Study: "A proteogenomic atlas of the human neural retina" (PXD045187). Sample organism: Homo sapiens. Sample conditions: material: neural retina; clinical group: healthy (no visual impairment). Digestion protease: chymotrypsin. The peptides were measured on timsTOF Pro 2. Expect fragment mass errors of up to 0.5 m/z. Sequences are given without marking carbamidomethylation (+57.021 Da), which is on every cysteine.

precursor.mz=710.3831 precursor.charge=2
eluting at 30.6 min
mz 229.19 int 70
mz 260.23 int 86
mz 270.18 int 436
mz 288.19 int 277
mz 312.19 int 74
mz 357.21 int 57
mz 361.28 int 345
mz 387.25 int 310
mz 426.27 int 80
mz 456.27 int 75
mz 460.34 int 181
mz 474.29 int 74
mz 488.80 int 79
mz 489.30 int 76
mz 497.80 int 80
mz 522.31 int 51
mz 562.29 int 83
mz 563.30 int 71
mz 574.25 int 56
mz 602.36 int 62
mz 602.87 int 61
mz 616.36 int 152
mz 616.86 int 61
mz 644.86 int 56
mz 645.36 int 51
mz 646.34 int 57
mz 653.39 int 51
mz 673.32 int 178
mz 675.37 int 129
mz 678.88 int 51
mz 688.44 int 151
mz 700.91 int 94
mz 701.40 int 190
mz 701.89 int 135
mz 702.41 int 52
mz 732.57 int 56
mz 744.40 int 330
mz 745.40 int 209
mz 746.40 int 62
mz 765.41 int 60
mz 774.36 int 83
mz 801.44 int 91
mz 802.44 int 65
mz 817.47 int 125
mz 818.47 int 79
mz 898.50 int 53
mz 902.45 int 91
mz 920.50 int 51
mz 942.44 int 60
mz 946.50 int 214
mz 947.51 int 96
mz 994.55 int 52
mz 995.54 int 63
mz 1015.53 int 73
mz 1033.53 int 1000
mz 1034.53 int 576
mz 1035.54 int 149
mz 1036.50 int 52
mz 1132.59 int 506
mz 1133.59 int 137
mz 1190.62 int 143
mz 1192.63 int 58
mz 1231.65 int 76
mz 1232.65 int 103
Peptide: STVVSEEDLVTKL, confident, 99%
PTMs: none; Monoisotopic mass: 1418.7504 Da; Intensity explained: 59%; Backbone bonds with an ion: 9 of 12; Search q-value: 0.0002; From protein: Retinol-binding protein 3 (RBP3, P10745); Location: 360-372; Taxon: Homo sapiens
Labelled peaks:
m/z 260.23: y2+
m/z 270.18: b3-H2O+
m/z 288.19: b3+
m/z 361.28: y3+
m/z 387.25: b4+
m/z 456.27: b5-H2O+
m/z 460.34: y4+
m/z 474.29: b5+
m/z 616.36: y11++
m/z 688.44: y6+
m/z 701.40: prec-H2O++
m/z 817.47: y7+
m/z 818.47: y7+ M+1
m/z 942.44: b9-H2O+
m/z 946.50: y8+
m/z 947.51: y8+ M+1
m/z 1015.53: y9-H2O+
m/z 1033.53: y9+
m/z 1034.53: y9+ M+1
m/z 1132.59: y10+
m/z 1133.59: y10+ M+1
m/z 1231.65: y11+